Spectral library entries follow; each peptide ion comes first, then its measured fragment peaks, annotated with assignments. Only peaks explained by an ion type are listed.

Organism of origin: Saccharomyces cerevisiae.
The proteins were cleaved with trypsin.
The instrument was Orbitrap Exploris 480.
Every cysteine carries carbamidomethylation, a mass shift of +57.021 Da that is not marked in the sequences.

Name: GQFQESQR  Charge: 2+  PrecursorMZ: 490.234
[
> 120.082,26 "imm(F)"
> 169.062,43 "b2-NH3"
> 175.119,17 "y1"
> 186.087,78 "b2"
> 390.211,37 "y3"
> 519.253,57 "y4"
> 647.311,50 "y5"
> 794.379,100 "y6"
]
Confidence: secure, 99%